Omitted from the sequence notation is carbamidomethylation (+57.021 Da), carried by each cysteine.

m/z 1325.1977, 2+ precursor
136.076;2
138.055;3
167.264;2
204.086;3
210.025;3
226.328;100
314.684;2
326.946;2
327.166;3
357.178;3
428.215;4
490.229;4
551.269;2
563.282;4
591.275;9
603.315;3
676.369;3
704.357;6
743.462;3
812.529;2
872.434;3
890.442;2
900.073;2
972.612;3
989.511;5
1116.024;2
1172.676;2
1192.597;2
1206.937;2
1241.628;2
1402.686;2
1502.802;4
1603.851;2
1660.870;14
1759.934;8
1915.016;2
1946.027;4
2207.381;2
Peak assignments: immonium Y = 136.076, internal PSAA = 327.166, b4 = 357.178, b5 = 428.215, internal PSAAY = 490.229, a6 = 563.282, b6 = 591.275, internal PSAAYL = 603.315, a7 = 676.369, b7 = 704.357, y7 = 743.462, b8-H2O = 872.434, b8 = 890.442, y9 = 972.612, b9 = 989.511, y11 = 1172.676, y15 = 1502.802, y16 = 1603.851, y17 = 1660.870, y18 = 1759.934, y19 = 1946.027
Peptide: TPSAAYLWVGTGASDAEKTGALELLK
P(correct): 0.90
Chemical formula: C119H189N29O39
Theoretical neutral mass: 2648.3697 Da
Error: +4.2 ppm
Share of listed intensity explained: 40%
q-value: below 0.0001
Protein match: Gelsolin (Gsn, Q68FP1)
Position in protein: 596-621
Species: Rattus norvegicus
Precursor neutral mass: 2648.381 Da
Order not fixed by the main ion series: T1-A4, G12-D15, A16-E17, K18-T19, G20-K26

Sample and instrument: The biological source of the sample is Rattus norvegicus. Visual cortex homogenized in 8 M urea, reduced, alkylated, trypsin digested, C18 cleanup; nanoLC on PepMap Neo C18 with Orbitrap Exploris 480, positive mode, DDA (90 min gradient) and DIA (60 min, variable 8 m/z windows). The sample: strain: Brown Norway; material: visual cortex. Proteins were subjected to digestion with trypsin. Acquisition was done on Orbitrap Exploris 480.